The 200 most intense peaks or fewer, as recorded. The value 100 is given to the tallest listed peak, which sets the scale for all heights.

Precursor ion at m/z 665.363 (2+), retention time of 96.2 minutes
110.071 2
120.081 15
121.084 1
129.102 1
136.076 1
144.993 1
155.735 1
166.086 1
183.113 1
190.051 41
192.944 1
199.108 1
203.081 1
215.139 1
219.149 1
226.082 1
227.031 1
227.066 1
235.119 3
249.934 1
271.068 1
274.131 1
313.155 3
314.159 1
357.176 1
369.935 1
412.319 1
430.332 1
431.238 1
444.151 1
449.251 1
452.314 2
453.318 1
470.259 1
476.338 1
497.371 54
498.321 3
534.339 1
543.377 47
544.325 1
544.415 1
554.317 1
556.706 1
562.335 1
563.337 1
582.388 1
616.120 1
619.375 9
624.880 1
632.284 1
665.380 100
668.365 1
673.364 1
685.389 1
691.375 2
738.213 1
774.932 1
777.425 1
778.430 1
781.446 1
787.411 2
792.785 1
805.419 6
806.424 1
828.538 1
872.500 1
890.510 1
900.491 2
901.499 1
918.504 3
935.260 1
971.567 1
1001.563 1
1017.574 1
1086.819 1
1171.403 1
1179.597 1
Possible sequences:
#1 HPTLLENLVFF: confident, 99%
Mods: none | Formula: C65H96N14O16 | Matched intensity: 15% | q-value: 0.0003 | Species: Homo sapiens | Order not shown by the fragments: H1-P2, T3-L4
Annotated peaks:
m/z 166.086: y1
m/z 313.155: y2
m/z 235.119: b2
m/z 449.251: b4
m/z 562.335: b5
m/z 691.375: b6
m/z 805.419: b7
m/z 918.504: b8
m/z 1017.574: b9
m/z 431.238: b4-H2O
m/z 544.325: b5-H2O
m/z 673.364: b6-H2O
m/z 787.411: b7-H2O
m/z 900.491: b8-H2O
m/z 534.339: a5
m/z 777.425: a7
m/z 890.510: a8
m/z 357.176: internal LEN
m/z 470.259: internal LLEN
m/z 554.317: internal PTLLE
m/z 668.365: internal PTLLEN
m/z 110.071: imm(H)
m/z 120.081: imm(F)
m/z 121.084: imm(F) isotope
m/z 314.159: y2 isotope
m/z 563.337: b5 isotope
m/z 778.430: a7 isotope
m/z 806.424: b7 isotope
m/z 901.499: b8-H2O isotope

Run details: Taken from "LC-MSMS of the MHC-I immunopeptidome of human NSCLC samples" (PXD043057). Source species: Homo sapiens. Experimental condition: material: lung tumor tissue; clinical group: non-small cell lung carcinoma; extract: MHC class I immunoprecipitation (W6/32), eluted peptides. Prep note: protease digestion skipped. The instrument in this experiment was orbitrap.